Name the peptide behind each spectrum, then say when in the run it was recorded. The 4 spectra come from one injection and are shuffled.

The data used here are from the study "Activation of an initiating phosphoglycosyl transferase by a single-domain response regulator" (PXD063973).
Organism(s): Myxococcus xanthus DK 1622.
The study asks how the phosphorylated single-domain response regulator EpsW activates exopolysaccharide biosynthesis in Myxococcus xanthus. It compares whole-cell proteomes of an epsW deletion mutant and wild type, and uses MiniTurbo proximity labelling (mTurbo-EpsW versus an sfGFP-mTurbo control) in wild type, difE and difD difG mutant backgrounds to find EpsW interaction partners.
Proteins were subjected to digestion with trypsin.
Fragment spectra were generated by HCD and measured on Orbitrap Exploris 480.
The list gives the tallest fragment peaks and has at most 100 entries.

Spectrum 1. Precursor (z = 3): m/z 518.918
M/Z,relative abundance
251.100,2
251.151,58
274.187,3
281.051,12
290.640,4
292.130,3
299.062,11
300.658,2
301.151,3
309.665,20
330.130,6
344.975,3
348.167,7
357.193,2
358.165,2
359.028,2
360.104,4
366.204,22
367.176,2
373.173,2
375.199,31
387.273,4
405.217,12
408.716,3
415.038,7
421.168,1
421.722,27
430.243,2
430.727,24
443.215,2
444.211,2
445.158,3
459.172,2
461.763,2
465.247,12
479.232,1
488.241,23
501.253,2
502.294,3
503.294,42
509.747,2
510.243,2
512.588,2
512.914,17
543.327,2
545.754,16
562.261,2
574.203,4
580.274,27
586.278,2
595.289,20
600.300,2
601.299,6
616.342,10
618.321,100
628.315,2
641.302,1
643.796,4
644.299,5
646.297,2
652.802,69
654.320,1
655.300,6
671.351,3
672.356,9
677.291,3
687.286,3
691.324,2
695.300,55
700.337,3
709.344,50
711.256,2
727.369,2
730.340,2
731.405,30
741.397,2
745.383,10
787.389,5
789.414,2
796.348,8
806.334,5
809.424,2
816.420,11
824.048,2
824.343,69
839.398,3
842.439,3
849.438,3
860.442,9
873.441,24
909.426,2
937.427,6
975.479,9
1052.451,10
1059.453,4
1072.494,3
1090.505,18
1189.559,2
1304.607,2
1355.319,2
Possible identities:
#1 HLDVDDEIDKEAR (99%)
Labelled peaks: 375.20 -> y3; 503.29 -> y4; 618.32 -> y5; 309.67 -> y5^2; 731.41 -> y6; 366.20 -> y6^2; 860.44 -> y7; 430.73 -> y7^2; 975.48 -> y8; 488.24 -> y8^2; 1090.51 -> y9; 545.75 -> y9^2; 595.29 -> y10^2; 1304.61 -> y11; 652.80 -> y11^2; 709.34 -> y12^2; 251.15 -> b2; 465.25 -> b4; 580.27 -> b5; 290.64 -> b5^2; 695.30 -> b6; 824.34 -> b7; 937.43 -> b8; 1052.45 -> b9; 655.30 -> b11^2; 601.30 -> y5-NH3; 300.66 -> y5-H2O^2; 301.15 -> y5-NH3^2; 842.44 -> y7-H2O; 421.72 -> y7-H2O^2; 479.23 -> y8-H2O^2; 1072.49 -> y9-H2O; 586.28 -> y10-H2O^2; 643.80 -> y11-H2O^2; 700.34 -> y12-H2O^2; 348.17 -> b3-H2O; 562.26 -> b5-H2O; 677.29 -> b6-H2O; 806.33 -> b7-H2O; 646.30 -> b11-H2O^2; 796.35 -> a7; 909.43 -> a8; 512.91 -> precursor-H2O^3; 330.13 -> DVD internal; 360.10 -> DDE internal; 373.17 -> DKE internal; 443.22 -> LDVD internal; 444.21 -> DKEA internal; 445.16 -> DVDD internal; 459.17 -> VDDE internal; 644.30 -> y11-H2O^2 isotope
Looks chimeric with: YGAENDLVR (2+, m/z 518.76): 274.19 -> y2; 292.13 -> b3; 387.27 -> y3; 616.34 -> y5; 745.38 -> y6; 816.42 -> y7; 873.44 -> y8
tR = 15.0 min

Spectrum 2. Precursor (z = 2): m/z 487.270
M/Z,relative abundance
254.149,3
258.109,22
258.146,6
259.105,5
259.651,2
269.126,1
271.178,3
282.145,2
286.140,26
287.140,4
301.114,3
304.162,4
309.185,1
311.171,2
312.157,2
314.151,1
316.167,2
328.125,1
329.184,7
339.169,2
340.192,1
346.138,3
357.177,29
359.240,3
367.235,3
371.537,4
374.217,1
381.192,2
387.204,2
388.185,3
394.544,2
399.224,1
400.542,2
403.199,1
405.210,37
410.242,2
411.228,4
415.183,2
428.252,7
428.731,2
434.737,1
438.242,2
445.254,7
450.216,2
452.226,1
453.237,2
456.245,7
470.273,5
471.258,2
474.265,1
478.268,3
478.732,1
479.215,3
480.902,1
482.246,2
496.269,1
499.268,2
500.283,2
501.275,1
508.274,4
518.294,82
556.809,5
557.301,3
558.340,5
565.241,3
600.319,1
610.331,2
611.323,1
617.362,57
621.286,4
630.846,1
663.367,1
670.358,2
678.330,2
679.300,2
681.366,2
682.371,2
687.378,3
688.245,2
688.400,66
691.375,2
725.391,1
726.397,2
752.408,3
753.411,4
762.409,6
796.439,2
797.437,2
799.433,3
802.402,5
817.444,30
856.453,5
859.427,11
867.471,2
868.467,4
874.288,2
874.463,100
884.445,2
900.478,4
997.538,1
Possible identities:
#1 VGEAVITER (99%)
Labelled peaks: 304.16 -> y2; 405.21 -> y3; 518.29 -> y4; 259.65 -> y4^2; 617.36 -> y5; 309.19 -> y5^2; 688.40 -> y6; 817.44 -> y7; 874.46 -> y8; 286.14 -> b3; 357.18 -> b4; 456.25 -> b5; 388.19 -> y3-NH3; 500.28 -> y4-H2O; 856.45 -> y8-H2O; 428.73 -> y8-H2O^2; 339.17 -> b4-H2O; 258.15 -> a3; 329.18 -> a4; 428.25 -> a5; 478.27 -> precursor-H2O^2; 258.11 -> GEA internal
Looks chimeric with: LGDELAQAR (2+, m/z 486.76): 374.22 -> y3; 415.18 -> b4; 445.25 -> y4; 558.34 -> y5; 687.38 -> y6; 802.40 -> y7; 859.43 -> y8
tR = 14.4 min

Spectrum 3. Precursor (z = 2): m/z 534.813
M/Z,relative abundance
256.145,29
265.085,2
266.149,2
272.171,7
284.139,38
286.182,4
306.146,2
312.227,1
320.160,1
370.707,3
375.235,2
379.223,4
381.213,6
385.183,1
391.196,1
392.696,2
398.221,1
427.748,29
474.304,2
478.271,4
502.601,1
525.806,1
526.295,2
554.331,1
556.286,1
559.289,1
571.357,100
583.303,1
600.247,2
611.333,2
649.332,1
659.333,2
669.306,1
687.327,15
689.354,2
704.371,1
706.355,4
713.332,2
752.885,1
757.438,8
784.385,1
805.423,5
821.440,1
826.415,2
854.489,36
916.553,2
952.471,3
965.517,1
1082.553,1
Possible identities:
#1 LTPWPVTVR (99%)
Labelled peaks: 375.24 -> y3; 474.30 -> y4; 571.36 -> y5; 286.18 -> y5^2; 757.44 -> y6; 379.22 -> y6^2; 854.49 -> y7; 427.75 -> y7^2; 478.27 -> y8^2; 554.33 -> y5-NH3; 370.71 -> y6-NH3^2; 525.81 -> precursor-H2O^2; 526.30 -> precursor-NH3^2; 256.15 -> PW-CO internal; 284.14 -> PW internal
tR = 26.9 min

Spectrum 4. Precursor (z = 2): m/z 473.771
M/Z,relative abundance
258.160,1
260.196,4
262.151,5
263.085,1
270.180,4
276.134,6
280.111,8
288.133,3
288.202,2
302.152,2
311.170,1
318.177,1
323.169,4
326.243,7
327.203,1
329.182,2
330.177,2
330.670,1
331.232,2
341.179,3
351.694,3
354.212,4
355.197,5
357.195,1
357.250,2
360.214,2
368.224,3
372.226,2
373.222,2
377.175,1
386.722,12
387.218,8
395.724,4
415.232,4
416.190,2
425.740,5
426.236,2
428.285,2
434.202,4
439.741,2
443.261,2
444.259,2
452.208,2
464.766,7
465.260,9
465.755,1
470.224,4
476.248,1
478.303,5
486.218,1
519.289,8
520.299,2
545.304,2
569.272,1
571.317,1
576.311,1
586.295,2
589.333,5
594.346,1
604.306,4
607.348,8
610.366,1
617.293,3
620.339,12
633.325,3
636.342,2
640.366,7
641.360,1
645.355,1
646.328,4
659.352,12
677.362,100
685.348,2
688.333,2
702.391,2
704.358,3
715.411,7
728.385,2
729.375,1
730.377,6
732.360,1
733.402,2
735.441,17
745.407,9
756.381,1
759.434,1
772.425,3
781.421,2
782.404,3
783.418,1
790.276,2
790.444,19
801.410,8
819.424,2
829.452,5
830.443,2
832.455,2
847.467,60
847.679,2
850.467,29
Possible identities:
#1 VGIGTFQPK (99%)
Labelled peaks: 372.23 -> y3; 519.29 -> y4; 620.34 -> y5; 677.36 -> y6; 790.44 -> y7; 395.72 -> y7^2; 847.47 -> y8; 270.18 -> b3; 327.20 -> b4; 354.21 -> y3-H2O; 355.20 -> y3-NH3; 659.35 -> y6-H2O; 330.18 -> y6-H2O^2; 330.67 -> y6-NH3^2; 772.43 -> y7-H2O; 386.72 -> y7-H2O^2; 387.22 -> y7-NH3^2; 829.45 -> y8-H2O; 830.44 -> y8-NH3; 415.23 -> y8-H2O^2; 782.40 -> b8-H2O; 464.77 -> precursor-H2O^2; 465.26 -> precursor-NH3^2; 276.13 -> FQ internal; 329.18 -> GIGT internal; 434.20 -> GTFQ internal
tR = 20.0 min